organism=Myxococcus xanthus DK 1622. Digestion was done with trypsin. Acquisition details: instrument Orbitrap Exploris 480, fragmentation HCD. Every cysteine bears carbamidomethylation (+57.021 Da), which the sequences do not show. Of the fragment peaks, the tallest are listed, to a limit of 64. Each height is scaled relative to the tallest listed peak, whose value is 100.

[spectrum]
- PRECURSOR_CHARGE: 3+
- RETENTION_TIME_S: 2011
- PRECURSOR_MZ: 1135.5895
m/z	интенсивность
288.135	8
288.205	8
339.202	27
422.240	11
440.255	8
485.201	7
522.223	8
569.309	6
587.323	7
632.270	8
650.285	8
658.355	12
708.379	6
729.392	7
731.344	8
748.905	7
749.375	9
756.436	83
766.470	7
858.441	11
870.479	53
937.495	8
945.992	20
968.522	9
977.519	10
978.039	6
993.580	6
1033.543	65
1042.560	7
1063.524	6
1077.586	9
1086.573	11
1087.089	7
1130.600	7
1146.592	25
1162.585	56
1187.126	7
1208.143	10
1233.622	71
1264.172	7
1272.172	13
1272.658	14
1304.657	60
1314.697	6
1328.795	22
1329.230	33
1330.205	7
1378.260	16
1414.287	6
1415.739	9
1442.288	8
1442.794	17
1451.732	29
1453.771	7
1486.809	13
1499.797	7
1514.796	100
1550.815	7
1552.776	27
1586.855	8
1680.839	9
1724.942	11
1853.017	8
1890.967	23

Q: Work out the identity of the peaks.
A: 288.205 (y(2) +LR), 756.436 (y(7)), 870.479 (y(8) +N), 1033.543 (y(9) +Y), 1162.585 (y(10) +E), 1233.622 (y(11) +A), 1304.657 (y(12) +A), 1451.732 (y(13) +F), 1552.776 (y(14) +T), 1680.839 (y(15) +Q), 1890.967 (y(17) +PL), 945.992 (y(17) 2+), 1208.143 (y(22) 2+), 1272.172 (y(23) 2+ +Q), 1378.260 (y(25) 2+ +VL), 1442.288 (y(27) 2+ +GA), 1499.797 (y(28) 2+ +D), 522.223 (b(5)), 650.285 (b(7) +GA), 1146.592 (b(11)), 1314.697 (b(13) +PA), 1415.739 (b(14) +T), 708.379 (b(14) 2+), 1514.796 (b(15) +V), 1724.942 (b(17) +PL), 1853.017 (b(18) +Q), 977.519 (b(19) 2+ +T), 1086.573 (b(21) 2+ +FA), 288.135 (b(3)-H2O), 632.270 (b(7)-H2O), 731.344 (b(8)-H2O), 748.905 (b(15)-H2O 2+), 968.522 (b(19)-H2O 2+), 1042.560 (b(20)-NH3 2+), 1077.586 (b(21)-H2O 2+), 1486.809 (a(15)), 339.202 (internal-PLQ), 587.323 (internal-PLQTF), 658.355 (internal-PLQTFA), 1442.794 (y(27) 2+ isotope)

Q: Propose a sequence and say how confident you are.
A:
- FSATDGAVLQRPATVPLQTFAAEYNPNTGVLR, probability 0.99

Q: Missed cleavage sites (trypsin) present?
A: No, none.

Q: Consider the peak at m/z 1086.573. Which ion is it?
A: That's b(21) 2+ at m/z 1086.573, in other words the first 21 residues (FSATDGAVLQRPATVPLQTFA), charge 2+.